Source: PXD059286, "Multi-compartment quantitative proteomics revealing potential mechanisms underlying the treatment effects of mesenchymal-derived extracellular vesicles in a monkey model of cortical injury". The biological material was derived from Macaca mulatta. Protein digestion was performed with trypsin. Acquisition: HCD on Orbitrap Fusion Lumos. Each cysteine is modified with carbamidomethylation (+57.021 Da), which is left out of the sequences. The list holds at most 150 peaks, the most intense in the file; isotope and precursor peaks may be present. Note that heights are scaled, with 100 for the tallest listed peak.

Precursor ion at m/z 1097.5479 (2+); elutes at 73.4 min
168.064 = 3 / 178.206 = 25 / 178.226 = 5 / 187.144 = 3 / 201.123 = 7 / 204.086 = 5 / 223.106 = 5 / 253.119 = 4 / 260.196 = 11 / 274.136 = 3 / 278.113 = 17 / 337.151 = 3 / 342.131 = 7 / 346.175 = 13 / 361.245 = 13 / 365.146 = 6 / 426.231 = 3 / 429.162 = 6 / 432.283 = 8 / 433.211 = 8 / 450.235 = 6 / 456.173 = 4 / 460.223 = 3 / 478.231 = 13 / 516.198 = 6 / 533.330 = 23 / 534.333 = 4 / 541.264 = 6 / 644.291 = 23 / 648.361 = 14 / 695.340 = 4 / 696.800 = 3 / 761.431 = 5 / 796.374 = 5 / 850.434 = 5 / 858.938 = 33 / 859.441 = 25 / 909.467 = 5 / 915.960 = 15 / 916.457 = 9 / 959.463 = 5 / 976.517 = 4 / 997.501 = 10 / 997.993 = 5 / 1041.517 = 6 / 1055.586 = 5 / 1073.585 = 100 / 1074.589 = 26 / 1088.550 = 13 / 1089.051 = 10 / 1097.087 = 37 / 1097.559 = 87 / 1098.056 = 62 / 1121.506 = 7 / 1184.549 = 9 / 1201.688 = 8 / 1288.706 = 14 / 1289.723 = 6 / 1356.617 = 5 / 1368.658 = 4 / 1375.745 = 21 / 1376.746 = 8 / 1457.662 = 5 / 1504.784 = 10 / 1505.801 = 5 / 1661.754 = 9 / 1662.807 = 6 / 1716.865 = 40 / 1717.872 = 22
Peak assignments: y10 at 1073.59 | y16 at 1716.87 | y16²⁺ at 858.94 | y10 M+1 at 1074.59 | y16²⁺ M+1 at 859.44 | y5 at 533.33 | internal-PDESSK at 644.29 | y16 M+1 at 1717.87 | y13 at 1375.75 | internal-YN at 278.11 | y17²⁺ at 915.96 | y12 at 1288.71 | y6 at 648.36 | b4 at 478.23 | precursor-H2O²⁺ at 1088.55 | b3-H2O at 346.18 | y3 at 361.25 | y2 at 260.20 | y14 at 1504.78 | precursor-H2O²⁺ M+1 at 1089.05 | y18²⁺ at 997.50 | y17²⁺ M+1 at 916.46 | b15 at 1661.75 | y13 M+1 at 1376.75 | y11 at 1201.69 | y4 at 432.28 | b2 at 201.12 | internal-PDE at 342.13 | b10 at 1121.51 | internal-PNTID at 541.26 | internal-SYN at 365.15 | a4 at 450.24 | internal-PDES at 429.16 | internal-PDESS at 516.20 | y10-H2O at 1055.59 | y16-NH3²⁺ at 850.43 | y7 at 761.43 | y5 M+1 at 534.33 | y9 at 976.52 | internal-NPDE at 456.17 | b4-H2O at 460.22
Best match: LSYNPDESSKPNTIDTATLK (99%)
Molecular formula: C94H152N24O36 | Calculated monoisotopic mass: 2193.0801 Da | Precursor error: +0.5 ppm | Intensity explained: 64% | Cleavages seen: 15 of 19 | Precursor neutral mass: 2193.081 Da